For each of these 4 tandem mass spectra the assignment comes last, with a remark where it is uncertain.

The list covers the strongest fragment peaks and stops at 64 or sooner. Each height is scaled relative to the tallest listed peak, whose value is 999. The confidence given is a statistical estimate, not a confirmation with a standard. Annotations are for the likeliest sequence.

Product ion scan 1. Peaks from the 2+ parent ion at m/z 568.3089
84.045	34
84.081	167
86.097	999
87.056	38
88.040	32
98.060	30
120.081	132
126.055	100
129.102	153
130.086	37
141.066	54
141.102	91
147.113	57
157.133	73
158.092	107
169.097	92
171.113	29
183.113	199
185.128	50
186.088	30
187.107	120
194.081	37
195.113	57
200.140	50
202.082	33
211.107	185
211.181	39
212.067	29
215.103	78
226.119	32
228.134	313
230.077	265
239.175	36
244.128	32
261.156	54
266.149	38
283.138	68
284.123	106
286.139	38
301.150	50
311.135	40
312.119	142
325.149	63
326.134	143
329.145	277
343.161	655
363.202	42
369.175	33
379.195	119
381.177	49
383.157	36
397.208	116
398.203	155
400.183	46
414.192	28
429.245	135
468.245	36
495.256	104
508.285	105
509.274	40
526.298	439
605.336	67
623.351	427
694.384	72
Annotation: {"147.113": "y1+", "261.156": "y2+", "429.245": "y4+", "526.298": "y5+", "623.351": "y6+", "694.384": "y7+", "228.134": "b2+", "343.161": "b3+", "129.102": "y1-H2O+", "130.086": "y1-NH3+", "244.128": "y2-NH3+", "509.274": "y5-NH3+", "211.107": "b2-NH3+", "325.149": "b3-H2O+", "326.134": "b3-NH3+", "495.256": "b5-H2O+", "200.140": "a2+", "141.102": "AP-CO internal", "158.092": "AN-CO internal", "169.097": "AP internal", "171.113": "VA internal", "186.088": "AN internal", "187.107": "DV-CO internal", "195.113": "PP internal", "202.082": "ND-CO internal", "215.103": "DV internal", "230.077": "ND internal", "266.149": "APP internal", "283.138": "PAN internal", "286.139": "DVA internal", "329.145": "NDV internal", "363.202": "APPP internal", "400.183": "NDVA internal", "84.081": "imm. K-NH3", "86.097": "imm. L/I", "87.056": "imm. N", "88.040": "imm. D"}
Proposed peptide: LNDVAPPPANK
Posterior probability: 99%
Explained intensity: 74% | Protein: Putative alp7A (BG04_5864, A0A0B6AWW0) | Neutral mass: 1134.603 Da

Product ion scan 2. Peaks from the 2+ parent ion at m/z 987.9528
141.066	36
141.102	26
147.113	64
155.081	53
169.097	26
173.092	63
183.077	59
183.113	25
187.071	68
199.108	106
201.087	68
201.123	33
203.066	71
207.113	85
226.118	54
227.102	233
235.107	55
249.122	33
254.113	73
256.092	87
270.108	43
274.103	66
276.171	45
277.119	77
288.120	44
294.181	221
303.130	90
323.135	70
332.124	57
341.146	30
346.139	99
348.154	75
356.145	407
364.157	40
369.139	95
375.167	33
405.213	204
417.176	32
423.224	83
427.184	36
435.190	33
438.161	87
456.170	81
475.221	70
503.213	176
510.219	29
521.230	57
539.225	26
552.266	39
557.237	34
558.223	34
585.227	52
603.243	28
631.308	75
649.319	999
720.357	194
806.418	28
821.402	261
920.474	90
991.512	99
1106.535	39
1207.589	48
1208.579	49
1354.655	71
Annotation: {"147.113": "y1+", "294.181": "y2+", "423.224": "y3+", "552.266": "y4+", "649.319": "y5+", "720.357": "y6+", "821.402": "y7+", "920.474": "y8+", "991.512": "y9+", "1106.535": "y10+", "1207.589": "y11+", "1354.655": "y12+", "201.087": "b2+", "276.171": "y2-H2O+", "405.213": "y3-H2O+", "631.308": "y5-H2O+", "183.077": "b2-H2O+", "254.113": "b3-H2O+", "369.139": "b4-H2O+", "456.170": "b5-H2O+", "603.243": "b6-H2O+", "173.092": "a2+", "141.102": "AP-CO internal", "169.097": "AP internal", "183.113": "VT-H2O internal", "187.071": "AD internal", "199.108": "PE-CO internal", "201.123": "VT internal", "203.066": "DS internal", "207.113": "SF-CO internal", "227.102": "PE internal", "235.107": "SF internal", "249.122": "FT internal", "256.092": "ADS-H2O internal", "270.108": "TDA-H2O internal", "274.103": "ADS internal", "277.119": "EF internal", "288.120": "TDA internal", "356.145": "PEE internal", "427.184": "APEE internal", "435.190": "FTDA internal", "503.213": "PEEF internal"}
Proposed peptide: EAADSFFTDAVTAPEEFK
Posterior probability: 99%
Explained intensity: 81% | Protein: Putative alp7A (BG04_5864, A0A0B6AWW0) | Neutral mass: 1973.891 Da

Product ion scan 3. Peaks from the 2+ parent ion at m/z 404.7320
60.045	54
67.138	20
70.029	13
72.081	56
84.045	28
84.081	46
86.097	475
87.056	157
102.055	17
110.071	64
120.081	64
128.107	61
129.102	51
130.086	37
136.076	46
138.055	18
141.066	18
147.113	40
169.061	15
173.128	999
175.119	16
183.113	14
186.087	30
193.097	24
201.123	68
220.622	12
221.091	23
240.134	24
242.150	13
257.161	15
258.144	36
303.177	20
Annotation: {"147.113": "y1+", "201.123": "b2+", "258.144": "b3+", "129.102": "y1-H2O+", "130.086": "y1-NH3+", "257.161": "y2-H2O+", "183.113": "b2-H2O+", "240.134": "b3-H2O+", "60.045": "a1+", "173.128": "a2+", "193.097": "GY-CO internal", "221.091": "GY internal", "242.150": "LQ internal", "84.045": "imm. Q-NH3", "84.081": "imm. K-NH3", "86.097": "imm. L/I", "136.076": "imm. Y"}
Proposed peptide: SLGYLQK
Posterior probability: 35%
Close rivals: SIGYLQK - 35%; SIGYIQK - 15%
Neutral mass: 807.449 Da

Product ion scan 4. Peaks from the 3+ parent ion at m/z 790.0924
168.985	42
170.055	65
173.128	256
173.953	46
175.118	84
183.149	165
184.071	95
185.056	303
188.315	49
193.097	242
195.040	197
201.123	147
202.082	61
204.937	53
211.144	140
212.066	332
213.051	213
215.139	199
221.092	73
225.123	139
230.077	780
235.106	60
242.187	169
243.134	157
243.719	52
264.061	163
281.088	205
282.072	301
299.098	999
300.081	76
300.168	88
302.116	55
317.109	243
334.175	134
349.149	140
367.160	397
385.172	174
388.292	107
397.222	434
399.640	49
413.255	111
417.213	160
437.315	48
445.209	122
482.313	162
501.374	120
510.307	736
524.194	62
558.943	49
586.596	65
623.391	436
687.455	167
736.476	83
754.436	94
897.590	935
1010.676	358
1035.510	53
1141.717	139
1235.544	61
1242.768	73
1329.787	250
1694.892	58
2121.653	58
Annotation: {"388.292": "y3+", "501.374": "y4+", "687.455": "y5+", "897.590": "y7+", "1010.676": "y8+", "1141.717": "y9+", "1242.768": "y10+", "1329.787": "y11+", "230.077": "b2+", "317.109": "b3+", "212.066": "b2-H2O+", "213.051": "b2-NH3+", "299.098": "b3-H2O+", "300.081": "b3-NH3+", "202.082": "a2+", "173.128": "SI-CO internal", "183.149": "LP-CO internal", "193.097": "GY-CO internal", "201.123": "SI internal", "211.144": "LP internal", "215.139": "IE-CO internal", "221.092": "GY internal", "225.123": "IE-H2O internal", "235.106": "FS internal", "242.187": "LK internal", "243.134": "IE internal", "300.168": "IW internal", "334.175": "IGY internal", "397.222": "PIW internal", "413.255": "IWL internal", "510.307": "LPIW internal", "623.391": "PIWLL internal"}
Proposed peptide: DNSIEIGYFSTMLPIWLLKK
Posterior probability: 99%
Explained intensity: 71% | Protein: Putative alp7A (BG04_5864, A0A0B6AWW0) | Neutral mass: 2367.255 Da

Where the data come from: Sample source (organism): Priestia megaterium NBRC 15308 = ATCC 14581. The study examines the expression of two isoleucyl-tRNA synthetase genes (ileS1, constitutive; ileS2, stress-induced and conferring mupirocin resistance) in Priestia megaterium. Cells were grown under control conditions and with mupirocin, and their proteomes were analysed. Proteomic analysis of Priestia megaterium cells on a Q Exactive mass spectrometer. Proteins were subjected to digestion with trypsin. Acquired on Q Exactive.